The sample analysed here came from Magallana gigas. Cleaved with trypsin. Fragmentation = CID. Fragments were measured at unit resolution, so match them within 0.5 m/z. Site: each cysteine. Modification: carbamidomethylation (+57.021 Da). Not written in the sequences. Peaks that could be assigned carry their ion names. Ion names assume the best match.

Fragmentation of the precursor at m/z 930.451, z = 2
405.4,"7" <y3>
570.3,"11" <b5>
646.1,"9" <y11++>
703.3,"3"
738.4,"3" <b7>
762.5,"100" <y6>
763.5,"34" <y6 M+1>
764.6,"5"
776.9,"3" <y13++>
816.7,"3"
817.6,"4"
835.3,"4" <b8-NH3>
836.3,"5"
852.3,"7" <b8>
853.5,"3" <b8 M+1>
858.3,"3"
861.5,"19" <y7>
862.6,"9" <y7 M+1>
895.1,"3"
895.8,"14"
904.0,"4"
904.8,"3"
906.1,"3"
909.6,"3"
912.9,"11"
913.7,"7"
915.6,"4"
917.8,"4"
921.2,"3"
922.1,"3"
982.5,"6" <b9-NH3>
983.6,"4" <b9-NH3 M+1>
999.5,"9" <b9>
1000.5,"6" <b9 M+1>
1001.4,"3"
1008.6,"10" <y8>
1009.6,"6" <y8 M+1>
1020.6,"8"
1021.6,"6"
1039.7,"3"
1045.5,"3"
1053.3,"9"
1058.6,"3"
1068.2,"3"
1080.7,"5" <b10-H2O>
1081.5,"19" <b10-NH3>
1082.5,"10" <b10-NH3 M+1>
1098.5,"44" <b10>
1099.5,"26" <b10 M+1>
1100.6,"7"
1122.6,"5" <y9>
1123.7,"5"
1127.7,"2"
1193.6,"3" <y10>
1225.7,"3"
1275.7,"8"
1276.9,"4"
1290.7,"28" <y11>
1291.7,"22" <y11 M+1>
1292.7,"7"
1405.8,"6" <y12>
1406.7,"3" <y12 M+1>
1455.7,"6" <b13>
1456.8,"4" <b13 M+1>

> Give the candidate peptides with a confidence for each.
SGYFDPANFVPFIETR
Estimated confidence: 0.99
Lower-ranked matches: none close

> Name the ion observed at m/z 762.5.
The ion y6 gives the peak at m/z 762.5; it corresponds to the last 6 residues (PFIETR), charge 1+.

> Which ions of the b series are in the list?
b5, b7, b8, b9, b10 and b13.